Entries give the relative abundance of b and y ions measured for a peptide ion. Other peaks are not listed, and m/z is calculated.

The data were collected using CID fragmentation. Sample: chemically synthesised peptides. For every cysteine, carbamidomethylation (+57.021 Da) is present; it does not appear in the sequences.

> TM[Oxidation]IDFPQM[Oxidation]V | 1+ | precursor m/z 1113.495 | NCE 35
'490.233': 999 (y4)
'624.270': 40 (b5)
'637.301': 180 (y5)
'752.328': 50 (y6)
'849.381': 60 (b7)
'865.412': 80 (y7)
'996.417': 160 (b8)

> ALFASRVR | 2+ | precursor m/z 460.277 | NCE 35
'175.119': 648 (y1)
'185.128': 241 (b2)
'259.164': 99 (y4^2)
'274.187': 154 (y2)
'294.682': 121 (y5^2)
'323.687': 44 (b6^2)
'332.197': 263 (b3)
'368.217': 999 (y6^2)
'373.221': 88 (b7^2)
'403.234': 274 (b4)
'424.759': 494 (y7^2)
'430.288': 263 (y3)
'490.266': 55 (b5)
'517.320': 307 (y4)
'588.358': 351 (y5)
'646.367': 373 (b6)
'735.426': 384 (y6)
'745.436': 538 (b7)

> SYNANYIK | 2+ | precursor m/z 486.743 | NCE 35
'147.113': 40 (y1)
'251.103': 250 (b2)
'260.197': 40 (y2)
'361.695': 20 (y6^2)
'365.146': 30 (b3)
'423.260': 40 (y3)
'436.183': 40 (b4)
'443.227': 40 (y7^2)
'537.303': 70 (y4)
'550.226': 10 (b5)
'608.340': 170 (y5)
'713.289': 20 (b6)
'722.383': 999 (y6)
'826.373': 60 (b7)

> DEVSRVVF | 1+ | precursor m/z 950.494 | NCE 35
'344.145': 20 (b3)
'431.177': 10 (b4)
'520.324': 20 (y4)
'587.278': 160 (b5)
'607.356': 20 (y5)
'686.347': 90 (b6)
'706.425': 360 (y6)
'785.415': 220 (b7)
'835.467': 999 (y7)